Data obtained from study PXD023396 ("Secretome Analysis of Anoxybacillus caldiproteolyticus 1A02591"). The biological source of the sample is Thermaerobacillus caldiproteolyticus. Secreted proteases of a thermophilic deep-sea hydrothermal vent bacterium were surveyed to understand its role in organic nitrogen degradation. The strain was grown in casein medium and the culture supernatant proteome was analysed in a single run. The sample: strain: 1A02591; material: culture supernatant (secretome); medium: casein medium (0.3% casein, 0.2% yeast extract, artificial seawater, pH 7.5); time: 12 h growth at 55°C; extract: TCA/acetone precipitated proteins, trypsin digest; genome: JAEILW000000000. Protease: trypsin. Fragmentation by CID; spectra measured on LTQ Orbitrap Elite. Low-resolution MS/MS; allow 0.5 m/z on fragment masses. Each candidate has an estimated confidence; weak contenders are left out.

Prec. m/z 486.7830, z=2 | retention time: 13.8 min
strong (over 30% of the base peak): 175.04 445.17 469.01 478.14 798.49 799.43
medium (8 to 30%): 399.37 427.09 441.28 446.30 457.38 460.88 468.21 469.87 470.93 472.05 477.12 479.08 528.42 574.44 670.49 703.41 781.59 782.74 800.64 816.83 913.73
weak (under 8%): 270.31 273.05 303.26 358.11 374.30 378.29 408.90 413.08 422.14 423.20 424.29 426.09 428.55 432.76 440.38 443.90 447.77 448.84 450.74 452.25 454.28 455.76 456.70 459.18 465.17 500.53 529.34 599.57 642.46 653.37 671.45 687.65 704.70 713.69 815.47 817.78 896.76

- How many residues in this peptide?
  8 amino acid residues.

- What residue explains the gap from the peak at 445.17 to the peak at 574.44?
  Spacing 129.27 -> glutamate (E), residue mass 129.04.

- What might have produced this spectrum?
    RIEEAAKR (confidence 0.99)

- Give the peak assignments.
  175.04 [y1], 270.31 [b2], 303.26 [y2], 374.30 [y3], 399.37 [b3], 445.17 [y4], 446.30 [y4 13C], 478.14 [p-18^2], 528.42 [b4], 529.34 [b4 13C], 574.44 [y5], 599.57 [b5], 642.46 [a6], 653.37 [b6-17], 670.49 [b6], 671.45 [b6 13C], 703.41 [y6], 781.59 [b7-17], 782.74 [b7-17 13C], 798.49 [b7], 799.43 [b7 13C]

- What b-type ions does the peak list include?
  b2, b3, b4, b5, b6 and b7.

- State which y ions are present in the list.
  y1, y2, y3, y4, y5 and y6.

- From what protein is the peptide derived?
  Phenylacetic acid degradation operon negative regulatory protein (HNR31_001951, A0A7V9Z6Z9), residues 76 to 83.

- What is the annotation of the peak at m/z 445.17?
  At m/z 445.17: y4, corresponding to the last 4 residues (AAKR), charge 1+.